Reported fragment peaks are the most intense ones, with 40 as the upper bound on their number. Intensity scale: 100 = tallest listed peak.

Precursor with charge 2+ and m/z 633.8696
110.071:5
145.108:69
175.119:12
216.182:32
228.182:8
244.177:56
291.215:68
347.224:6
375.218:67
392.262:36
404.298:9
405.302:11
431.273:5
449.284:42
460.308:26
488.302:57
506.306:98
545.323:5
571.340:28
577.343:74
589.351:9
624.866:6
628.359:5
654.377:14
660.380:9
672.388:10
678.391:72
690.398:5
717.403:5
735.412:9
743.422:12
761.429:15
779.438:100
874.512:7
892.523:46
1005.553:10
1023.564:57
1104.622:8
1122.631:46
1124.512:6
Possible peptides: {"[iTRAQ4plex]-VMLTTAGGTK[iTRAQ4plex]": 0.99}
Mods: an iTRAQ 4-plex tag on the N-terminus and an iTRAQ 4-plex tag on K10 | Elemental formula: C49[13C]6H99N13[15N]2O16S | Theoretical neutral mass: 1265.7257 Da | Protein match: Unconventional myosin-VI (Myo6, Q64331) | Organism: Mus musculus | Precursor neutral mass: 1265.725 Da | Order not shown by the fragments: none
What each peak is: y1 +K[iTRAQ4plex] (291.22), y2 +T (392.26), y3 +G (449.28), y4 +G (506.31), y5 +A (577.34), y6 +T (678.39), y7 +T (779.44), y8 +L (892.52), y9 +M (1023.56), b1 +[iTRAQ4plex]-V (244.18), b2 +M (375.22), b3 +L (488.30), b4 +T (589.35), b5 +T (690.40), b6 +A (761.43), y3-H2O (431.27), y6-H2O (660.38), y8-H2O (874.51), y9-H2O (1005.55), b4-H2O (571.34), b5-H2O (672.39), b6-H2O (743.42), a1 (216.18), a2 (347.22), a3 (460.31), parent-H2O^2 (624.87), tag ion (145.11)

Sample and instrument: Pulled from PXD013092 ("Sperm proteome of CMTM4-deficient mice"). Material from Mus musculus was analysed. Experimental condition: material: sperm; itraq mix: Cmtm4 knockout and wild type. Enzyme used for proteolysis: trypsin. For these measurements the instrument was Q Exactive.